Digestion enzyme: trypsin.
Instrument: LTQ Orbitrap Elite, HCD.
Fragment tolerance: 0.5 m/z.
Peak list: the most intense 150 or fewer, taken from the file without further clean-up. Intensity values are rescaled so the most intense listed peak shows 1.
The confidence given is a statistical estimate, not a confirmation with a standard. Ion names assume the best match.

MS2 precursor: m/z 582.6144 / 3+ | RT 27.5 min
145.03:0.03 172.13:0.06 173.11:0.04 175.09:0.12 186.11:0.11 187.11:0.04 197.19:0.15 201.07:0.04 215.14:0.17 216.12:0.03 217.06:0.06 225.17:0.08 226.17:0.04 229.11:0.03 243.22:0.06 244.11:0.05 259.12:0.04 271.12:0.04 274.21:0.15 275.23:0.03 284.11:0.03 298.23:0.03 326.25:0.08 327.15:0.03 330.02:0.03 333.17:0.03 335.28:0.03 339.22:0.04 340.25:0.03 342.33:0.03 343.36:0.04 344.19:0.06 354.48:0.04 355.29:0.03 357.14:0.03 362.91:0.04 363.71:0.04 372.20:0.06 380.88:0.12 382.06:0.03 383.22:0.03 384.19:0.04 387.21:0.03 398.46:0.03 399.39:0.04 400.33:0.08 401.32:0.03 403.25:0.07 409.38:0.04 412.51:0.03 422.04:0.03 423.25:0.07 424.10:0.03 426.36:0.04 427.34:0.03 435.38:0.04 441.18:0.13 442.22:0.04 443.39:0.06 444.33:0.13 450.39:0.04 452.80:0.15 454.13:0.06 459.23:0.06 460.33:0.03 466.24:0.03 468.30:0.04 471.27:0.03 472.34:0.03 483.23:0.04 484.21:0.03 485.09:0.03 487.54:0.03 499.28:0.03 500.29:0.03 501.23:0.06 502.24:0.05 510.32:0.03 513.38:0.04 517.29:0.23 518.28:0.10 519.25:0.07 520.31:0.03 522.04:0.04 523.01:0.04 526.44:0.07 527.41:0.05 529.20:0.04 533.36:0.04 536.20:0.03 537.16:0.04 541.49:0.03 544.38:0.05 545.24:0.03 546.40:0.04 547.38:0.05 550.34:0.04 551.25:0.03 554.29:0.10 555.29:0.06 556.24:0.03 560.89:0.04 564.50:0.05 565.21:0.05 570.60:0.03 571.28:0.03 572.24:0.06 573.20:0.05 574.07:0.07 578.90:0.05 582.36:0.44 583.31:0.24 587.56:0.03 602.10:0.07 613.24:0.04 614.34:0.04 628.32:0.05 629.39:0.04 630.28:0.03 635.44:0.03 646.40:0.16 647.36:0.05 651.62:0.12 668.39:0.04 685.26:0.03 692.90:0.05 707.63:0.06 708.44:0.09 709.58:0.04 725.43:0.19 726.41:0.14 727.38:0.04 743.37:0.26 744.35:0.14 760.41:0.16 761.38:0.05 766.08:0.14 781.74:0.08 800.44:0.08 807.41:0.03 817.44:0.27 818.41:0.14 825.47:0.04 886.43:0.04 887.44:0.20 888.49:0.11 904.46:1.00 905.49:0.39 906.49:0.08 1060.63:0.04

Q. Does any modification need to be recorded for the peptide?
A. No, none to report.

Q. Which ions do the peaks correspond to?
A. y_1 175.09; y_2 274.21; y_3 403.25; y_4 517.29; y_5 646.40; y_6 760.41; y_6^2+ 380.88; y_7 817.44; y_8 904.46; y_8^2+ 452.80; y_10 1060.63; b_2 243.22; b_3 344.19; b_4 459.23; b_5 572.24; y_8-NH3 887.44; b_3-H2O 326.25; b_4-H2O 441.18; b_5-H2O 554.29; b_7-H2O 725.43; a_2 215.14; b_7 or y_6-NH3 743.37; b_4-H2O M+1 442.22; y_4 M+1 518.28; y_5 M+1 647.36; y_6 M+1 761.38; y_7 M+1 818.41; y_8-NH3 M+1 888.49; y_8 M+1 905.49

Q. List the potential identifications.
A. ELTDLNGVSGNENEVR, 0.99

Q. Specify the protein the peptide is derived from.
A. Peptidase M42 family protein (Ccel_1761, B8I2W9, Ruminiclostridium cellulolyticum), residues 6 to 21.

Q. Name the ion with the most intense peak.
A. Identity of m/z 904.46: y_8 - the last 8 residues (SGNENEVR), charge 1+.

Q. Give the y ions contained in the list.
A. y1, y2, y3, y4, y5, y6, y7, y8 and y10.